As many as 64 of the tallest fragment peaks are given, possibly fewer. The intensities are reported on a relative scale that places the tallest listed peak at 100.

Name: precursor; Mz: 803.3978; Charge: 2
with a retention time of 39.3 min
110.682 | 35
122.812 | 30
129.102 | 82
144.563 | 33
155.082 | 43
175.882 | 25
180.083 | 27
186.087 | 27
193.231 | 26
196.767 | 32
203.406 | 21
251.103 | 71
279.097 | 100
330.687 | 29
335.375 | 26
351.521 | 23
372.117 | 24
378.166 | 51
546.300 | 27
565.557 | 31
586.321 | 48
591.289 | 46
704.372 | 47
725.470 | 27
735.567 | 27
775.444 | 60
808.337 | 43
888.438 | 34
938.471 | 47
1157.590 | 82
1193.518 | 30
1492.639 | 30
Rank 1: DYVAPTANLDQKDR (prob. 0.90)
Bond coverage: 4 of 13; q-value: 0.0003; Protein match: Staphylococcal nuclease domain-containing protein (snd1, A0A8C4P0P1); Order not fixed by the main ion series: D1-Y2, P5-D10, Q11-R14
Peaks accounted for: 251.103: a(2), 279.097: b(2), 378.166: b(3), 546.300: y(4), 1157.590: y(10)

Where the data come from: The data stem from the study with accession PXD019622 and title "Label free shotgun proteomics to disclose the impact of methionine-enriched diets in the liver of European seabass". The sample was prepared from Dicentrarchus labrax. The sample: material: liver; time: 85 days of feeding. The digest was prepared with trypsin. Instrument for these spectra: Q Exactive.